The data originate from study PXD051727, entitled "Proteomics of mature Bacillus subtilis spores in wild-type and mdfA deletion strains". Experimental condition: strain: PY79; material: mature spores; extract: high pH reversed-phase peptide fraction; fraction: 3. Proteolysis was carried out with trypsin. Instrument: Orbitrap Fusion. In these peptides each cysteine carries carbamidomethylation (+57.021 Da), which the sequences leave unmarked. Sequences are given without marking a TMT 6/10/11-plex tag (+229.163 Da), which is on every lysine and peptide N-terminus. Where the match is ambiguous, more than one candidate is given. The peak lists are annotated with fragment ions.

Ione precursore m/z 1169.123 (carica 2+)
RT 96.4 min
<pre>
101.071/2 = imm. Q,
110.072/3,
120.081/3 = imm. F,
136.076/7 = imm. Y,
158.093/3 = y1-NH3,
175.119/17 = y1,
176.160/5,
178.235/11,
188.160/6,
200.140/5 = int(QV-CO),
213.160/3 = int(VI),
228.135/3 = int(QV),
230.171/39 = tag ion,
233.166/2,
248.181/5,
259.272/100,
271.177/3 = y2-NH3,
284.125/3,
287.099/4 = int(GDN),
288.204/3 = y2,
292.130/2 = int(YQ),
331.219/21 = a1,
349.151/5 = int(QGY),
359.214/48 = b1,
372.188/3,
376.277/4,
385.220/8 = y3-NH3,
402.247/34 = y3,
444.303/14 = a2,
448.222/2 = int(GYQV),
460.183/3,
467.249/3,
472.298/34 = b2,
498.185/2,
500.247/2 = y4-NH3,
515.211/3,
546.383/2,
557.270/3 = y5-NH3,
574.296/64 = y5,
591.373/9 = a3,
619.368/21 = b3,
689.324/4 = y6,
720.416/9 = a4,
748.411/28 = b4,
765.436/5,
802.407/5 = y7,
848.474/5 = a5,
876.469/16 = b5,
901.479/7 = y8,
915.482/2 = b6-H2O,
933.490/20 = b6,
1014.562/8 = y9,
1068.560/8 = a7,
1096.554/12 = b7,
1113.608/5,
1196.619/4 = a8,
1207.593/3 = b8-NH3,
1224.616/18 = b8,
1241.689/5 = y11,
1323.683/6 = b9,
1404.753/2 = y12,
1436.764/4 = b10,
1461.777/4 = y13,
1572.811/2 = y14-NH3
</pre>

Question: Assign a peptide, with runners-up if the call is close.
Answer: ELFEQGYQVIVLDGDNIR
Estimated probability: 0.99
Could also be: nothing close

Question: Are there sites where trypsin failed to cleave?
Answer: No, none.

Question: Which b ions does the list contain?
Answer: b1, b2, b3, b4, b5, b6, b7, b8, b9 and b10.

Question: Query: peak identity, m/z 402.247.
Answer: The peak at m/z 402.247 comes from y3, that is, the last 3 residues (NIR), charge 1+.

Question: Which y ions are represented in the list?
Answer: y1, y2, y3, y5, y6, y7, y8, y9, y11, y12 and y13.